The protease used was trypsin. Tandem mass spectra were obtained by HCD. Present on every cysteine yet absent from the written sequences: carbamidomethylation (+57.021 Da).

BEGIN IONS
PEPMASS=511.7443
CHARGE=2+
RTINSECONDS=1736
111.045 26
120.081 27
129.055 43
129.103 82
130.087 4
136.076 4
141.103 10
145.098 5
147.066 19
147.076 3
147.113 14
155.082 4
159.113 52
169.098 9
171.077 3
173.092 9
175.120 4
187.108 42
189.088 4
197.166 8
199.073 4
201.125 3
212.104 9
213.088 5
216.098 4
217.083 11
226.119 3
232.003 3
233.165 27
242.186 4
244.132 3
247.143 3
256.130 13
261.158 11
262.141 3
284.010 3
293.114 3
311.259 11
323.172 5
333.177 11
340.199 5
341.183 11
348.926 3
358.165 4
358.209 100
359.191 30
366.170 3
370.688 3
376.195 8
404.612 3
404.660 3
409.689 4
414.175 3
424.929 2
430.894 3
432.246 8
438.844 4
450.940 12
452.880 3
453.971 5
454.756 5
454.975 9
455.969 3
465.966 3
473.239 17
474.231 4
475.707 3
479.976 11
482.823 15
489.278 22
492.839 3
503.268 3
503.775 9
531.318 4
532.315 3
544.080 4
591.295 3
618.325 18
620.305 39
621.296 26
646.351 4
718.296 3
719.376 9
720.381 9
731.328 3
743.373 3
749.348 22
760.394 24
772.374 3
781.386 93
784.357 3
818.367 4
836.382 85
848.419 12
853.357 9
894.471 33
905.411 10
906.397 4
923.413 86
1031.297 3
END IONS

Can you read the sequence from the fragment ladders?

Given a precursor m/z of 511.7443 and a charge of 2+, the neutral mass equals 1021.474 Da.

y series (read from the C-terminus; start 19.018, water plus a proton):
y1 147.113: +128.095 = K
y2 261.158: +114.045 = N
y3 358.209: +97.051 = P
y4 473.239: +115.030 = D
y5 620.305: +147.066 = F
y6 749.348: +129.043 = a gap consistent with E
y7 836.382: +87.034 = S
y8 923.413: +87.031 = S
The last y ion falls 99.07 short of MH+, which corresponds to V

Partial sequence: VSS{129.043}FDPNK.

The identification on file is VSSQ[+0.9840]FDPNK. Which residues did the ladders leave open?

Q[+0.9840] accounts for the 129.043 gap (calc. 129.043).
The whole peptide comes to 1021.472 Da, against 1021.474 measured.

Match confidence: confident, 99%
Fragment annotation:
147.113 → y1
261.158 → y2
358.209 → y3
473.239 → y4
620.305 → y5
749.348 → y6
836.382 → y7
923.413 → y8
187.108 → b2
129.103 → y1-H2O
130.087 → y1-NH3
244.132 → y2-NH3
340.199 → y3-H2O
341.183 → y3-NH3
366.170 → y6-H2O(2+)
818.367 → y7-H2O
409.689 → y7-H2O(2+)
169.098 → b2-H2O
256.130 → b3-H2O
159.113 → a2
189.088 → internal SQ[+0.9840]-CO
199.073 → internal SQ[+0.9840]-H2O
212.104 → internal PN
213.088 → internal DP
217.083 → internal SQ[+0.9840]
120.081 → imm F
Likely also present: KIYEISNR, charge 2, m/z 511.79; its peaks: y1 175.120, b2 242.186, y3 376.195, y4 489.278, y5 618.325, y6 781.386, y7 894.471